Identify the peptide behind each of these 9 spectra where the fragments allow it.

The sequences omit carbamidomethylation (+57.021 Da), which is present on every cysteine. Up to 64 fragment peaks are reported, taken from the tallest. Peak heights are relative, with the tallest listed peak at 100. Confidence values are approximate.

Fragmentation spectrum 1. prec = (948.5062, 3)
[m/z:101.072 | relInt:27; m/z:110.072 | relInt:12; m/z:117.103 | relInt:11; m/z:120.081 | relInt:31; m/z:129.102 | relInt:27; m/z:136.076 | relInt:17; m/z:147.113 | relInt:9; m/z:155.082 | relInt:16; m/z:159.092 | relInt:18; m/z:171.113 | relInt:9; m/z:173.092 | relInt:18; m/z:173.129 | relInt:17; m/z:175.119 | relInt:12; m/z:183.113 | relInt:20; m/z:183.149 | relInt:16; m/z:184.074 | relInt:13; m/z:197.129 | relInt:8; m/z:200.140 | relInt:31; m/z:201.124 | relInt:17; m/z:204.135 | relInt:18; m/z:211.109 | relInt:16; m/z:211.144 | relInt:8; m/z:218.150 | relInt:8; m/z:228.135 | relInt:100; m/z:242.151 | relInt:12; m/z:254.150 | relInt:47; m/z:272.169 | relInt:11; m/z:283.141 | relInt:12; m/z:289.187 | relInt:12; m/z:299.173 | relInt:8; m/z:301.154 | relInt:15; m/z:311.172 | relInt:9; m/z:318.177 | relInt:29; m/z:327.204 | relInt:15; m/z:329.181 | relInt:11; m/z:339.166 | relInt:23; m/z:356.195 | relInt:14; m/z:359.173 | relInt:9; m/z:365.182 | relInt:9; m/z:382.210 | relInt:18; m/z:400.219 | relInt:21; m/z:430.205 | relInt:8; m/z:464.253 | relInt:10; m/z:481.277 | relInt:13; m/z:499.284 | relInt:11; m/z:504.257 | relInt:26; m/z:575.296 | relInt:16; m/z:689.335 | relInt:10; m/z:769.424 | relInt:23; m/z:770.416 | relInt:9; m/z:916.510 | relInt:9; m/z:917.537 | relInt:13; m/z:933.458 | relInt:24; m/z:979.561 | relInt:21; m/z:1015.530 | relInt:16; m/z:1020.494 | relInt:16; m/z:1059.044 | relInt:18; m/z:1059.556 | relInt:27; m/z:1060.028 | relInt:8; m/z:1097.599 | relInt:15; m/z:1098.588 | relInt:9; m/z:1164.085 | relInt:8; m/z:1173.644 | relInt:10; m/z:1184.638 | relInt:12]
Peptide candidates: {"ATVQVQVSPTSDRLQVLSPFNAWNGK isolated at M+1": "98%"}
Precursor neutral mass: 2842.497 Da (M+1 peak)
Fragment ions: 254.150 is b3-H2O; 120.081 is immonium F; 318.177 is y3; 101.072 is immonium Q; 129.102 is y1-H2O; 504.257 is y4; 933.458 is y8; 400.219 is b4; 173.092 is b2; 159.092 is immonium W; 204.135 is y2; 382.210 is b4-H2O; 1059.044 is y19^2+; 155.082 is b2-H2O; 1020.494 is y9; 575.296 is y5; 1015.530 is y18^2+; 327.204 is VQV internal; 301.154 is y3-NH3; 356.195 is QVQ internal; 481.277 is b5-H2O; 329.181 is TVQ internal; 499.284 is b5; 689.335 is y6; 359.173 is PFN internal; 1098.588 is b11; 147.113 is y1; 311.172 is TVQ-H2O internal; 1164.085 is y21-NH3^2+

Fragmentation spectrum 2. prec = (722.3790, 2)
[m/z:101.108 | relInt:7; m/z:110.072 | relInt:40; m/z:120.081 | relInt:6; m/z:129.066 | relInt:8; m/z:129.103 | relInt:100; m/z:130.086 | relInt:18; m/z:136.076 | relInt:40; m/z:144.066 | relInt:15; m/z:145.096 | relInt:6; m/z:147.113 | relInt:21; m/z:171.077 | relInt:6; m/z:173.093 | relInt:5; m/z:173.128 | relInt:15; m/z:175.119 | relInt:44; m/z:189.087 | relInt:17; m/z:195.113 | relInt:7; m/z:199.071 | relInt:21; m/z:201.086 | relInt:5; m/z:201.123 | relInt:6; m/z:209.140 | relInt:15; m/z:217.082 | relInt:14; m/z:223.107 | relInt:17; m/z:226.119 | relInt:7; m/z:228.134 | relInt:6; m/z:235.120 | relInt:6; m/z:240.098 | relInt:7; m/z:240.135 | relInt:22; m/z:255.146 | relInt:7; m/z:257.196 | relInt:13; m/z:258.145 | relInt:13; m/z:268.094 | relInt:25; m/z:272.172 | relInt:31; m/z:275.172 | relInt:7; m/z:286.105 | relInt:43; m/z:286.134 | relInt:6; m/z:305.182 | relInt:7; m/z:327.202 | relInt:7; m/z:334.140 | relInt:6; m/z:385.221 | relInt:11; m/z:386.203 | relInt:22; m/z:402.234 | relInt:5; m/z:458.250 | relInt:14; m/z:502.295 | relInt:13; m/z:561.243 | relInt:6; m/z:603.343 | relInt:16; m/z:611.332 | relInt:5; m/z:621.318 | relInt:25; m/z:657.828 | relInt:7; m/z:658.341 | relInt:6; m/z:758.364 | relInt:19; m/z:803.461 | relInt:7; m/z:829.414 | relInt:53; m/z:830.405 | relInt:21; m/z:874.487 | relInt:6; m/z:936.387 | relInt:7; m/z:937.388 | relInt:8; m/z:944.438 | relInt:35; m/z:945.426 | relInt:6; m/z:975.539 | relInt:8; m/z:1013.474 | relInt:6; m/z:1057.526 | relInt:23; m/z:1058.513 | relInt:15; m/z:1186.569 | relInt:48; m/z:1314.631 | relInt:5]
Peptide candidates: {"KKELDAHYWPR isolated at M+1": "99%"}
Precursor neutral mass: 1442.743 Da (M+1 peak)
Fragment ions: 829.414 is y6; 1186.569 is y9; 175.119 is y1; 110.072 is immonium H; 136.076 is immonium Y; 944.438 is y7; 272.172 is y2; 621.318 is y4; 1057.526 is y8; 758.364 is y5; 458.250 is y3; 257.196 is b2; 101.108 is a1; 657.828 is y10^2+; 255.146 is y2-NH3

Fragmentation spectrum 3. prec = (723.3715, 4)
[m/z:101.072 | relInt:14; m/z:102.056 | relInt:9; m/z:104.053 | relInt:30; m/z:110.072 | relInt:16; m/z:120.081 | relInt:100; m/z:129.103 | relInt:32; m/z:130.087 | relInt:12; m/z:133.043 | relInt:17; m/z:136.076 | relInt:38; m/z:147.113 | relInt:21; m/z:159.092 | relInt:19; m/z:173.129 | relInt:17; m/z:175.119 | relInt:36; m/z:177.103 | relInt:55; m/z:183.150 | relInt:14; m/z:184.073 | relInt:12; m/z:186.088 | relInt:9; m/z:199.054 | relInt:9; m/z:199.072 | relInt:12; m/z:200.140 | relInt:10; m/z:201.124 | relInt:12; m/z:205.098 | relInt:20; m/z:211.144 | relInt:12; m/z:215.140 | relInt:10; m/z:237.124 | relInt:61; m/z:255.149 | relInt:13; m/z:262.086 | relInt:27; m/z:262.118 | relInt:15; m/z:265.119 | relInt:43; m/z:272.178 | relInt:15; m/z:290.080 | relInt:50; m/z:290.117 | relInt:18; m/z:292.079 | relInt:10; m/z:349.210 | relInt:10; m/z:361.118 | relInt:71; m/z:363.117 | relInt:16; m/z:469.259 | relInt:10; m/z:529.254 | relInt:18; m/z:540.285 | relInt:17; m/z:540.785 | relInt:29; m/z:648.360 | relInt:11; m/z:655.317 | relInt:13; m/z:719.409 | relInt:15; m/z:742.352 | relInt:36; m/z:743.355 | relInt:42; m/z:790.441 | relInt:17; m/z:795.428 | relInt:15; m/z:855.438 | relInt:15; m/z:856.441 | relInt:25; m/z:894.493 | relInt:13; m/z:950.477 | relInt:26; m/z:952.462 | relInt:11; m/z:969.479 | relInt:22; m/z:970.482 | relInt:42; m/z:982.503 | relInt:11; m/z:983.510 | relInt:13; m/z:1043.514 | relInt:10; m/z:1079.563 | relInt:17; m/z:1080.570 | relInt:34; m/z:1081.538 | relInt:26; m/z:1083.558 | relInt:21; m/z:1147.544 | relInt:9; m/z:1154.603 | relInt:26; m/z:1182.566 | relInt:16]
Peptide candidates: {"GFGAYVRPLFVGQGSGLTMCASESLKR isolated at M+2": "90%"}
Precursor neutral mass: 2889.457 Da (M+2 peak)
Fragment ions: 120.081 is immonium F; 177.103 is a2; 136.076 is immonium Y; 175.119 is y1; 104.053 is immonium M; 950.477 is y8; 205.098 is b2; 133.043 is immonium C(cam); 790.441 is y7; 1182.566 is y10; 363.117 is MCA internal; 262.118 is b3; 719.409 is y6; 101.072 is immonium Q; 200.140 is y3-NH3^2+; 102.056 is immonium E

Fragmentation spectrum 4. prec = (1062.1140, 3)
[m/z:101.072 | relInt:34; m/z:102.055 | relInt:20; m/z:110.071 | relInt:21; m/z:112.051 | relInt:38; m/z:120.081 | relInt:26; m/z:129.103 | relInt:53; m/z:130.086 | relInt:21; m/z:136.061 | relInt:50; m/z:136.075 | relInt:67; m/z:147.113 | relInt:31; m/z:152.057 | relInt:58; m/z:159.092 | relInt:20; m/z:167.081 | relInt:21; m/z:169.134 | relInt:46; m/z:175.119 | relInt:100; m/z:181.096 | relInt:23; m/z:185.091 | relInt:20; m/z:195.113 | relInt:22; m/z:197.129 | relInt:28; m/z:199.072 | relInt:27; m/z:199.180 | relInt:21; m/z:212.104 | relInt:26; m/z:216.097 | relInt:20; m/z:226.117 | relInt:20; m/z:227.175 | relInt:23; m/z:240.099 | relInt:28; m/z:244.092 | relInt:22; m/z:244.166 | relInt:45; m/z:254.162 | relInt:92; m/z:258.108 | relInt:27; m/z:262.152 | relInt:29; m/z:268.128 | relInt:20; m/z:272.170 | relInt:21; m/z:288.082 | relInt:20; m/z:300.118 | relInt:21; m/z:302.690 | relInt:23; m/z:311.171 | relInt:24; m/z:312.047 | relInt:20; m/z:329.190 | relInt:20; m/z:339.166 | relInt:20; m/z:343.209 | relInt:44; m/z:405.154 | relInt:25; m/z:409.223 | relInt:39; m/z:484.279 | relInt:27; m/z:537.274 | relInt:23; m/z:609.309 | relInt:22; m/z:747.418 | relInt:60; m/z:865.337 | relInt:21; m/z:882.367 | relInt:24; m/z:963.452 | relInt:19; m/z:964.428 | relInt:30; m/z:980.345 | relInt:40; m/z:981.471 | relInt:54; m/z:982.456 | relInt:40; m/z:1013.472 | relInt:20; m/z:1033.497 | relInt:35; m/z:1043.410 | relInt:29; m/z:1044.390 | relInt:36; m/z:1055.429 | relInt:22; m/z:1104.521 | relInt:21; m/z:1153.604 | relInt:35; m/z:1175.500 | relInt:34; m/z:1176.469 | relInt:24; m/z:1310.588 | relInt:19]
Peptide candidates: {"RPS[Phospho]EDNSNPVYCPSTTDSNSM[Oxidation]PLQAYR isolated at M+2": "50%", "RPSEDNS[Phospho]NPVYCPSTTDSNSM[Oxidation]PLQAYR isolated at M+2": "35%", "none of these": "15%"}
Localization is not certain.
Precursor neutral mass: 3183.320 Da (M+2 peak)
Fragment ions under the best match: 175.119 is y1; 254.162 is b2; 136.075 is immonium Y; 747.418 is y6; 981.471 is y8; 980.345 is b8; 409.223 is y3; 1044.390 is b18^2+; 101.072 is immonium Q; 882.367 is b8-H3PO4; 1176.469 is b10; 311.171 is NPV internal; 537.274 is y4; 1055.429 is parent-H2O^3+; 102.055 is immonium E

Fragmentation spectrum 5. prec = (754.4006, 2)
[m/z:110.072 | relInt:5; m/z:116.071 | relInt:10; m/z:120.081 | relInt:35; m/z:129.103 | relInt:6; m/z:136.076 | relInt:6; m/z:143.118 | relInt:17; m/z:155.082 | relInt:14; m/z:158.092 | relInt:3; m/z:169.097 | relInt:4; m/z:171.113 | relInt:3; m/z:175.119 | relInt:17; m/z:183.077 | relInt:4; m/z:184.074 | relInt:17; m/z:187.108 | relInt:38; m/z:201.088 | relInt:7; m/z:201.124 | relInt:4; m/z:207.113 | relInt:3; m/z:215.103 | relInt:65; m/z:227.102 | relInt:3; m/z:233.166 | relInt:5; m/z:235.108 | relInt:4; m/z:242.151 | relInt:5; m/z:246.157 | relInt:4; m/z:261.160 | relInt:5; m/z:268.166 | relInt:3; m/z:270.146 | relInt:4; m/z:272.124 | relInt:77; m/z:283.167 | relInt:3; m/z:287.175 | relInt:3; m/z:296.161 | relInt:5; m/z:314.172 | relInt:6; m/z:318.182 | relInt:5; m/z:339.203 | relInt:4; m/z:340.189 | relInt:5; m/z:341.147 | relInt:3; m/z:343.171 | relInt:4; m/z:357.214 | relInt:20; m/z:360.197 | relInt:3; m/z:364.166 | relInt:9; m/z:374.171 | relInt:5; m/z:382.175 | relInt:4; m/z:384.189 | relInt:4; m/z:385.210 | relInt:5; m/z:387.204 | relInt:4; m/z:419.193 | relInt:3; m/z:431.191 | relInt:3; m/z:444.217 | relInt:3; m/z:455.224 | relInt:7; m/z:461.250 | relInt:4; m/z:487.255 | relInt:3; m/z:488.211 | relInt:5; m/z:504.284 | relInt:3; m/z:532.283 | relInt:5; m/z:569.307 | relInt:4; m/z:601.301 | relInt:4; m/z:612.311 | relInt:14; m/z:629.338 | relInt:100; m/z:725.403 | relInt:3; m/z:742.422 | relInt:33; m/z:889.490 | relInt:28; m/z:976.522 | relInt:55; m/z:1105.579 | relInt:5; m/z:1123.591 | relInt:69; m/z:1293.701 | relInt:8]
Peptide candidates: {"AE[Methyl]GIFSFLPATNAR": "90%"}
Precursor neutral mass: 1506.787 Da
Fragment ions: 629.338 is y6; 272.124 is b3; 1123.591 is y10; 215.103 is b2; 976.522 is b9; 187.108 is a2; 120.081 is immonium F; 742.422 is y7; 889.490 is y8; 357.214 is a4; 175.119 is y1; 143.118 is GI-CO internal; 612.311 is y6-NH3; 364.166 is FSF-H2O internal; 1293.701 is y12; 201.088 is E[Methyl]G internal; 455.224 is PATNA internal; 314.172 is E[Methyl]GI internal; 233.166 is IF-CO internal; 1105.579 is y10-H2O; 296.161 is E[Methyl]GI-H2O internal; 532.283 is b5; 318.182 is GIF internal; 261.160 is IF internal; 385.210 is b4; 235.108 is FS internal; 461.250 is y4; 384.189 is PATN internal; 169.097 is PA internal; 246.157 is y2; 270.146 is PAT internal; 183.077 is E[Methyl]G-H2O internal; 343.171 is y3-NH3; 601.301 is b6-H2O; 382.175 is FSF internal; 504.284 is a5; 360.197 is y3; 207.113 is FS-CO internal; 171.113 is GI internal; 725.403 is y7-NH3; 158.092 is y1-NH3; 444.217 is y4-NH3

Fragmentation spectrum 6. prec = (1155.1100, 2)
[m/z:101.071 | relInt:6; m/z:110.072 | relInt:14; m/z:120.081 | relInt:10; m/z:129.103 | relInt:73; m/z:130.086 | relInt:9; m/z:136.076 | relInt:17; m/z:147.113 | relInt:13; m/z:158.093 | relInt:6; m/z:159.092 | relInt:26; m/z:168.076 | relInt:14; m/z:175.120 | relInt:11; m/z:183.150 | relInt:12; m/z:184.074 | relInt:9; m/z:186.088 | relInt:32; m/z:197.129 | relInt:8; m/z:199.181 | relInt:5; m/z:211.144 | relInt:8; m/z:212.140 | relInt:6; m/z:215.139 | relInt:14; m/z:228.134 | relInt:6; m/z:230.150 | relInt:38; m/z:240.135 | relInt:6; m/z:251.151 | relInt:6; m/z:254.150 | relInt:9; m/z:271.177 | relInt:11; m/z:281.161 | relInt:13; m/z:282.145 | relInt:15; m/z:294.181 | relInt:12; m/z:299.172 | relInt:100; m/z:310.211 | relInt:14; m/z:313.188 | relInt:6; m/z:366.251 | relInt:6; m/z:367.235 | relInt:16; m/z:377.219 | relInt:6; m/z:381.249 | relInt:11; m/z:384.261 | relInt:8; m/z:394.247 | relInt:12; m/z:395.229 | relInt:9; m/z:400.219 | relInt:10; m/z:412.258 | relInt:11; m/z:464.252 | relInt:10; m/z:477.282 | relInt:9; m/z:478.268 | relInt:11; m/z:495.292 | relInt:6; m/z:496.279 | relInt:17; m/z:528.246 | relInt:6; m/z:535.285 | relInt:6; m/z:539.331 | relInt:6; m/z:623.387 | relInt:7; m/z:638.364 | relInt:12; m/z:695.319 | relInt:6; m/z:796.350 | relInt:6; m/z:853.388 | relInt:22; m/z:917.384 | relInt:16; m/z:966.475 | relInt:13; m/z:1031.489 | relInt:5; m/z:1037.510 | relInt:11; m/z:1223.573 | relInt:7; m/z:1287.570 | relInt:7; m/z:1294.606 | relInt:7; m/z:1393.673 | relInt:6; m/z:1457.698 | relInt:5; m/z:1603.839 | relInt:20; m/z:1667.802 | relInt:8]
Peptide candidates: {"QGIITKPIVAWAIGTCASM[Oxidation]FK isolated at M+1": "99%"}
Precursor neutral mass: 2308.205 Da (M+1 peak)
Fragment ions: 299.172 is b3; 129.103 is y1-H2O; 230.150 is TK internal; 186.088 is b2; 159.092 is immonium W; 853.388 is y8-CH4SO; 1603.839 is y15-CH4SO; 496.279 is b5-NH3; 917.384 is y8; 282.145 is b3-NH3; 215.139 is IT internal; 310.211 is PIV internal; 168.076 is b2-H2O; 147.113 is y1; 966.475 is y9-CH4SO; 281.161 is b3-H2O; 638.364 is PIVAWA internal; 183.150 is PI-CO internal; 294.181 is y2; 394.247 is b4-H2O; 412.258 is b4; 381.249 is PIVA internal; 1037.510 is y10-CH4SO; 271.177 is a3; 464.252 is y4-CH4SO; 120.081 is immonium F; 130.086 is y1-NH3; 395.229 is b4-NH3; 197.129 is IT-H2O internal; 211.144 is PI internal; 1667.802 is y15; 384.261 is a4; 623.387 is b6-H2O; 1287.570 is y11; 528.246 is y4; 495.292 is b5-H2O; 377.219 is y3-CH4SO; 212.140 is TK-H2O internal; 535.285 is y5-CH4SO; 158.093 is a2; 695.319 is y6-CH4SO; 101.071 is a1; 1457.698 is y13

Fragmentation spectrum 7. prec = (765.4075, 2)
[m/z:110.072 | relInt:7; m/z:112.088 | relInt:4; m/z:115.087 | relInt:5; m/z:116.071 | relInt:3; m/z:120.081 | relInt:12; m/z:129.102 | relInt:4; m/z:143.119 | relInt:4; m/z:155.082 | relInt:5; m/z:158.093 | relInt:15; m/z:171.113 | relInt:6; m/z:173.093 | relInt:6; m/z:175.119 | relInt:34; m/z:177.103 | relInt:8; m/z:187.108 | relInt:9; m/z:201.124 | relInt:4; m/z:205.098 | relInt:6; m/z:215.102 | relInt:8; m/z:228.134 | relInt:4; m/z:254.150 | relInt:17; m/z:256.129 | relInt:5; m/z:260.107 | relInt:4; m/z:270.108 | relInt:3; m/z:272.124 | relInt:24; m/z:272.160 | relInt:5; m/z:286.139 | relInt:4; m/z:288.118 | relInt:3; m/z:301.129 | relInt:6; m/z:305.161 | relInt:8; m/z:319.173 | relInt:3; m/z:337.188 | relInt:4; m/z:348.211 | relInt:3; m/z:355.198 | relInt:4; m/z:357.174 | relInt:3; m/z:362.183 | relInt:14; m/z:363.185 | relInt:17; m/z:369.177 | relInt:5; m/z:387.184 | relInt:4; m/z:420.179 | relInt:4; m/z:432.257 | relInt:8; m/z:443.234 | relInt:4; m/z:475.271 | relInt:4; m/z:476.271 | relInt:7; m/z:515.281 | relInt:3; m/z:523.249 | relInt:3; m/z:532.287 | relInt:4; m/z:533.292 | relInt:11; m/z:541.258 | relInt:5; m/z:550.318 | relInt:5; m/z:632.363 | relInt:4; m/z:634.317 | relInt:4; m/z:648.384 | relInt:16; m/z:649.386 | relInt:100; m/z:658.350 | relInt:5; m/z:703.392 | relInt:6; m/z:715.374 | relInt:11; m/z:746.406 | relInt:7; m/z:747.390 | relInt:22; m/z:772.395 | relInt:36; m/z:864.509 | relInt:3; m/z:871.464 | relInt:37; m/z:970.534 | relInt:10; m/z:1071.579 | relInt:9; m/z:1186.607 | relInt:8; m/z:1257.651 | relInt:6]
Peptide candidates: {"ATVADTVVGGPELGSR isolated at M+1": "99%"}
Precursor neutral mass: 1528.800 Da (M+1 peak)
Fragment ions: 772.395 is y8; 175.119 is y1; 254.150 is b3-H2O; 158.093 is y1-NH3; 715.374 is y7; 970.534 is y10; 1071.579 is y11; 432.257 is y4; 1186.607 is y12; 173.093 is b2; 1257.651 is y13; 272.160 is b3; 155.082 is b2-H2O; 541.258 is b6-H2O; 112.088 is immonium R-NH3; 286.139 is VAD internal; 319.173 is y3; 288.118 is ADT internal; 270.108 is ADT-H2O internal

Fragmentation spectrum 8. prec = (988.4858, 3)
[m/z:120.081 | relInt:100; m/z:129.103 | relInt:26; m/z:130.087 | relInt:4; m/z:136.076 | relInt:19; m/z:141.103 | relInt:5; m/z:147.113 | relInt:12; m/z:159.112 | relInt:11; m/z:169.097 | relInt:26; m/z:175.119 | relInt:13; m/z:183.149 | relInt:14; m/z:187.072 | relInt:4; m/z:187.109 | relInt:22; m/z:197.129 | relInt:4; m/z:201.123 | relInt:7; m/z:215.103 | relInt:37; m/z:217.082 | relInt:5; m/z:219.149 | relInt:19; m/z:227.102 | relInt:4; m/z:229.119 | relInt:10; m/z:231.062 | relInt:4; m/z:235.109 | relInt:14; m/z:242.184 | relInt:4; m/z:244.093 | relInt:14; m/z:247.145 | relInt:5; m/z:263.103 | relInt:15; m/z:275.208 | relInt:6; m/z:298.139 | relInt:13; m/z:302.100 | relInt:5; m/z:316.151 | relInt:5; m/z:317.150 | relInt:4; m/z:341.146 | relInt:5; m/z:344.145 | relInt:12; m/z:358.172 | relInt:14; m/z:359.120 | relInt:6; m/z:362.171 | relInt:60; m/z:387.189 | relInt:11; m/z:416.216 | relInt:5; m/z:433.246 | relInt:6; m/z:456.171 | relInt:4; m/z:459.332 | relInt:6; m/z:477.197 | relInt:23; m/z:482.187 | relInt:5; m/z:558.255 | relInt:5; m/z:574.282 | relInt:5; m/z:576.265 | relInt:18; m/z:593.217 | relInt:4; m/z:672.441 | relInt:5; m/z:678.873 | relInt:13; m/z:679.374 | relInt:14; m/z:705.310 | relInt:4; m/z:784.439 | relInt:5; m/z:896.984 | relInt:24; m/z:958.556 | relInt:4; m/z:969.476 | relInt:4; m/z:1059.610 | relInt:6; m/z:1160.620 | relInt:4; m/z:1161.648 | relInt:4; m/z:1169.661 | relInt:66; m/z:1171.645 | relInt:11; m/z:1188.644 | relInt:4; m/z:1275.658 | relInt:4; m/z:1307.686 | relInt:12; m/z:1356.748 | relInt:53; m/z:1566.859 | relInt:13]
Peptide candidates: {"VDFVDVEYADDQPLPAETASQNVALKK isolated at M+1": "50%", "VDFVDVEYADDQ[Deamidated]PLPAETASQNVALKK": "40%"}
The 1 Da shift has two readings: isotope or deamidation.
Precursor neutral mass: 2962.436 Da (M+1 peak)
Fragment ions under the best match: 120.081 is immonium F; 362.171 is b3; 1356.748 is y13; 215.103 is b2; 129.103 is y1-H2O; 169.097 is PA internal; 896.984 is y17-NH3^2+; 477.197 is DFVD internal; 187.109 is a2; 219.149 is FV-CO internal; 136.076 is immonium Y; 576.265 is b5; 263.103 is DF internal; 679.374 is y13^2+ M+1; 244.093 is DQ internal; 235.109 is YA internal; 678.873 is y13^2+; 298.139 is PAE internal; 147.113 is y1; 344.145 is DVE internal; 1171.645 is y11-NH3; 229.119 is VE internal; 201.123 is VE-CO internal; 459.332 is y4; 275.208 is y2; 1059.610 is y10; 359.120 is DDQ internal; 141.103 is PA-CO internal; 302.100 is ADD internal; 247.145 is FV internal; 672.441 is y6; 341.146 is DQP internal; 558.255 is b5-H2O; 958.556 is y9; 242.184 is LK internal; 130.087 is y1-NH3; 231.062 is DD internal; 456.171 is DDQP internal; 1188.644 is y11; 187.072 is AD internal

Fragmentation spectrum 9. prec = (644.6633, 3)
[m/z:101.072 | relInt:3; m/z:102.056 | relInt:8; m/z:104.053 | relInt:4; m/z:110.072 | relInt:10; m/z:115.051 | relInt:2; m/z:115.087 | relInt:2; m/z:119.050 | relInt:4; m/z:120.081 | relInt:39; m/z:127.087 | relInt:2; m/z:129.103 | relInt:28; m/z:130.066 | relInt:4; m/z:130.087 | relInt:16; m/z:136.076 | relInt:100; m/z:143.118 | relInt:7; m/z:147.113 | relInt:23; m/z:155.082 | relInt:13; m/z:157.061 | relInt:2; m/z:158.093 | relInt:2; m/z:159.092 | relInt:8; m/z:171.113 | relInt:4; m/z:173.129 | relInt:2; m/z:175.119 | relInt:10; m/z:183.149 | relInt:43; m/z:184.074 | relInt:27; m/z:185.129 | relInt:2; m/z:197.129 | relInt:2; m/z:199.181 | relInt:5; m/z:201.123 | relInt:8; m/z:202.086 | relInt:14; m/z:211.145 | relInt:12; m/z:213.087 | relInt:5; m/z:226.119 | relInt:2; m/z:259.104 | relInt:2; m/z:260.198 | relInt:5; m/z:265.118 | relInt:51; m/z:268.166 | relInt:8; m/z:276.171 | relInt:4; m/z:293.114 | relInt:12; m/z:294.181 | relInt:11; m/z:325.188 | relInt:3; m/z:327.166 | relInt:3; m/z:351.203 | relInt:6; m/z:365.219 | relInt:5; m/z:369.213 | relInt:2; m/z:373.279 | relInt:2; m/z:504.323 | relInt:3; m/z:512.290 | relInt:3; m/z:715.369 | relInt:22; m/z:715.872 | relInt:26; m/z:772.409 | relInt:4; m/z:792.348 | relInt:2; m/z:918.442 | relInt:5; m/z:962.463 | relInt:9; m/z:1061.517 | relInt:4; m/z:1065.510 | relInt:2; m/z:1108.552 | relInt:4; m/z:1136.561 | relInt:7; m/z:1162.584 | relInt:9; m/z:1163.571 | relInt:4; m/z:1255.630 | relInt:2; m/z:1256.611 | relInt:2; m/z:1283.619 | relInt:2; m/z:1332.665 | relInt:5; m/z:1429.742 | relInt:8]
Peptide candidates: {"YEPLPGLTVGLEEFAFK plus a sodium ion in place of a proton (+21.982 Da), site not determined": "90%"}
Precursor neutral mass: 1930.968 Da
Fragment ions: 136.076 is immonium Y; 265.118 is a2; 183.149 is PL-CO internal; 120.081 is immonium F; 129.103 is y1-H2O; 715.872 is y13^2+ M+1; 147.113 is y1; 715.369 is y13^2+; 130.087 is y1-NH3; 155.082 is PG internal; 293.114 is b2; 211.145 is PL internal; 294.181 is y2; 1162.584 is y10; 962.463 is y8; 1429.742 is y13; 201.123 is TV internal; 268.166 is LPG internal; 102.056 is immonium E; 143.118 is GL-CO internal; 1332.665 is y12; 365.219 is y3; 1061.517 is y9; 171.113 is GL internal; 276.171 is y2-H2O; 512.290 is y4; 369.213 is PGLT internal; 173.129 is TV-CO internal; 127.087 is PG-CO internal; 792.348 is y6

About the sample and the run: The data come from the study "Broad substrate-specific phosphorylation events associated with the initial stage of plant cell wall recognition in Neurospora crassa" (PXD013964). The sample was obtained from Neurospora crassa. Proteolysis: trypsin. These spectra were measured on Q Exactive.